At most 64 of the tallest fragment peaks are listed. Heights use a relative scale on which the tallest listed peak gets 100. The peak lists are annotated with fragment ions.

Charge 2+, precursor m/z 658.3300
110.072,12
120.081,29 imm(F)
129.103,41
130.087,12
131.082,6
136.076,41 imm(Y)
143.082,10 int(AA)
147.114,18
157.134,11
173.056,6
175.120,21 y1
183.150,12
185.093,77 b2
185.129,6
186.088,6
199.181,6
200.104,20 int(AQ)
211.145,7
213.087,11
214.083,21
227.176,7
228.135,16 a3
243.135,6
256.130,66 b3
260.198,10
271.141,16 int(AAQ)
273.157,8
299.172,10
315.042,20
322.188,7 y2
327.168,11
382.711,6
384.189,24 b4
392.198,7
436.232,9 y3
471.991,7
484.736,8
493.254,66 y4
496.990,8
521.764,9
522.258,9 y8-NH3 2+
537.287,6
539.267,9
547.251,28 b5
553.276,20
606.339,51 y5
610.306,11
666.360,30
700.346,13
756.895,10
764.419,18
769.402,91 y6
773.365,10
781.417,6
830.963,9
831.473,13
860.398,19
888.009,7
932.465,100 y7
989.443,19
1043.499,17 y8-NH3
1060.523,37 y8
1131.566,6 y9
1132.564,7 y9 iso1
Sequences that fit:
1) [+42.0106]-AAAQYYLGNFR (confidence 90%)
Mods: acetylation on the N-terminus
Precursor error: +7.4 ppm
Intensity explained: 60%
Backbone bonds with an ion: 9 of 10
Protein match: Tetratricopeptide repeat protein 4 (TTC4, O95801)
Stretches of unproven order: A1-A2

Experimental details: Source organism: Homo sapiens. Proteolysis was carried out with trypsin. Fragmentation technique: HCD.